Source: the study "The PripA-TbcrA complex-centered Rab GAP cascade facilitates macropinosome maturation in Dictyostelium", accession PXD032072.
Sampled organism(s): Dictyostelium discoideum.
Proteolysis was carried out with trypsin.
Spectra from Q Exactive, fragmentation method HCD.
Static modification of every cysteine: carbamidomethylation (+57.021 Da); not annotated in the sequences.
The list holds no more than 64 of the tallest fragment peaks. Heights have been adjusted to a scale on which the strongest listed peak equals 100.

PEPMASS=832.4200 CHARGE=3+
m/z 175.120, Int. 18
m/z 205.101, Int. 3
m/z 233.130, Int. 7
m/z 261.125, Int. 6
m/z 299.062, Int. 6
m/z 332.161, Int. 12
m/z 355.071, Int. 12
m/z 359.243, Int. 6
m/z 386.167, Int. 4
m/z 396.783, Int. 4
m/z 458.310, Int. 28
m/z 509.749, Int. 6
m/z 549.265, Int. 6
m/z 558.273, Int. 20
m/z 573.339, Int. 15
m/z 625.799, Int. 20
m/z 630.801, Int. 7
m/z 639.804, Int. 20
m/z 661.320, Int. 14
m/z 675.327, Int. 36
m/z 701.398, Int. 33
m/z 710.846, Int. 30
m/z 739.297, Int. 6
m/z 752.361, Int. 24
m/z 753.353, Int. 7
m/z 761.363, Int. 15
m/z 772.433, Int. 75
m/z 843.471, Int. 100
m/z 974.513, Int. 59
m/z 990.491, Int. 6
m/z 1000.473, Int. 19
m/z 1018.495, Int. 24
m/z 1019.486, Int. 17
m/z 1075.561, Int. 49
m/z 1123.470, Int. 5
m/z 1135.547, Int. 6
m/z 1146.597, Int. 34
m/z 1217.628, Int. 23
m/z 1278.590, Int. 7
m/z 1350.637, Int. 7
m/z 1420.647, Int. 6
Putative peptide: VKTDRDESSPYAATMAAQDVALR (99%)
Modifications: none
Elemental formula: C104H171N31O38S
Calculated mass: 2494.2122 Da
Mass error: +10.4 ppm
Bonds covered: 13 of 22
Order not fixed by the main ion series: V1-S9, A21-L22
Marked peaks:
y8: 843.47
y7: 772.43
y9: 974.51
y10: 1075.56
b12++: 675.33
y11: 1146.60
y6: 701.40
b13++: 710.85
y4: 458.31
b9: 1018.50
b14-H2O++: 752.36
y12: 1217.63
b10++: 558.27
b11++: 639.80
b9-H2O: 1000.47
y1: 175.12
y5: 573.34
b14++: 761.36
internal PYA: 332.16
b11: 1278.59
internal PY-CO: 233.13
b11-H2O++: 630.80
b10-H2O++: 549.27
y3: 359.24
b9++: 509.75
a9: 990.49
internal PY: 261.13
internal AAQD: 386.17